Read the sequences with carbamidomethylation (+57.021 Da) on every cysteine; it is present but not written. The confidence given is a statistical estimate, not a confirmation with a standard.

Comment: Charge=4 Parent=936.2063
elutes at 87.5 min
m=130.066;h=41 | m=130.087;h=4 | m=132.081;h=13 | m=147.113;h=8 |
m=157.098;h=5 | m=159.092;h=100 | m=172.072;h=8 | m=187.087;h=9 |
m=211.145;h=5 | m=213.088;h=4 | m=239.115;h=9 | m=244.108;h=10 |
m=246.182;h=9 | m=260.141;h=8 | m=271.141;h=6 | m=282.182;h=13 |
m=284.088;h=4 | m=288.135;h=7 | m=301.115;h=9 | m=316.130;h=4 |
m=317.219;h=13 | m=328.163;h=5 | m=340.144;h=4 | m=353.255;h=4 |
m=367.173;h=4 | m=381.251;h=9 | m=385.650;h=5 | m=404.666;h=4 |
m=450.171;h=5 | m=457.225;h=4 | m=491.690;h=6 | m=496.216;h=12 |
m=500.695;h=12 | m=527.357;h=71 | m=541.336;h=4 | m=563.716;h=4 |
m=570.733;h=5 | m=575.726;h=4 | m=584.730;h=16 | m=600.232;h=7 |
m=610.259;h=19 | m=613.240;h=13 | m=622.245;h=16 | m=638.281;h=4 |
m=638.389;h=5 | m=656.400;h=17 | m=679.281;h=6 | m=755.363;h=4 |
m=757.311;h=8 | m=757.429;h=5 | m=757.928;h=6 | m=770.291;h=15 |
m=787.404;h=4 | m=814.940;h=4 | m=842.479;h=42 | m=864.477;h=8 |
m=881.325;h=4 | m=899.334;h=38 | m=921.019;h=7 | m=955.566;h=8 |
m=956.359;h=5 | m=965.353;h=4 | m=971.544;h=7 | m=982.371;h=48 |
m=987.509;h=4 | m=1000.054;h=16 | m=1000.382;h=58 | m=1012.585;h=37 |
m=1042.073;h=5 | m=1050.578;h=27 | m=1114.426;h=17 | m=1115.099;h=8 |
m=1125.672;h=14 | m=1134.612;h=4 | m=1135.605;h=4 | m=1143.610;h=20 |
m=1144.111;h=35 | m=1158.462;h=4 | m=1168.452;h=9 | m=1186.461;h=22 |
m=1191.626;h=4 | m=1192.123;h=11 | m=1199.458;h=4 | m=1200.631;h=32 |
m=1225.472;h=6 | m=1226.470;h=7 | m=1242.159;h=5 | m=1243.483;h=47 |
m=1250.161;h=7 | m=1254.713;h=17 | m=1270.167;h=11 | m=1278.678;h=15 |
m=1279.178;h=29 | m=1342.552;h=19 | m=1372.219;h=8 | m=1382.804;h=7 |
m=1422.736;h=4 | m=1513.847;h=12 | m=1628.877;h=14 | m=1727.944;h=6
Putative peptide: HTQENCETWGVNGETGTLVDMKELGIWEPLAVK
P(correct): 99%
Close rivals: none close
Precursor error: +3.9 ppm | Bonds covered: 30 of 32 | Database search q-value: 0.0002 | From protein: T-complex protein 1 subunit gamma (CCT3, P49368) | Residues: 470-502 | Species: Homo sapiens | Measured neutral mass: 3740.796 Da
Fragment assignments: 130.087 y1-NH3 | 147.113 y1 | 157.098 int(GV) | 159.092 immonium W | 172.072 int(NG) | 211.145 int(PL) | 239.115 b2 | 244.108 int(WG) | 246.182 y2 | 260.141 int(MK) | 271.141 int(GVN) | 282.182 int(PLA) | 288.135 int(TW) | 301.115 int(NGE) | 316.130 int(WE) | 317.219 y3 | 328.163 int(GVNG) | 367.173 b3 | 381.251 int(PLAV) | 385.650 b6^2 | 450.171 b7^2 | 491.690 b8-H2O^2 | 496.216 b4 | 500.695 b8^2 | 527.357 y5 | 584.730 b9-H2O^2 | 610.259 b5 | 613.240 b10-H2O^2 | 622.245 b10^2 | 638.389 y6-H2O | 656.400 y6 | 757.311 b13^2 | 757.429 y13^2 | 757.928 y13^2 isotope | 770.291 b6 | 814.940 y14^2 | 842.479 y7 | 864.477 y15^2 | 881.325 b7-H2O | 899.334 b7 | 921.019 y16^2 | 955.566 y8 | 971.544 y17^2 | 982.371 b8-H2O | 1000.054 y18^2 | 1000.382 b8 | 1012.585 y9 | 1042.073 y19-NH3^2 | 1050.578 y19^2 | 1115.099 y20^2 | 1125.672 y10 | 1134.612 y21-H2O^2 | 1143.610 y21^2 | 1144.111 y21^2 isotope | 1158.462 a9 | 1168.452 b9-H2O | 1186.461 b9 | 1191.626 y22-H2O^2 | 1192.123 y22-NH3^2 | 1200.631 y22^2 | 1225.472 b10-H2O | 1226.470 b10-H2O isotope | 1243.483 b10 | 1250.161 y23^2 | 1254.713 y11 | 1270.167 y24-NH3^2 | 1278.678 y24^2 | 1279.178 y24^2 isotope | 1342.552 b11 | 1382.804 y12 | 1513.847 y13 | 1628.877 y14 | 1727.944 y15

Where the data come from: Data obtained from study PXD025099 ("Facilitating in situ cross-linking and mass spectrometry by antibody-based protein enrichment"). Biological source: Homo sapiens. Sample details: treatment: no cross-linker; extract: anti-CCT antibody immunoprecipitation. The protein sample was treated with trypsin for digestion. The fragmentation method was HCD, and the measurements were made on Q Exactive HF.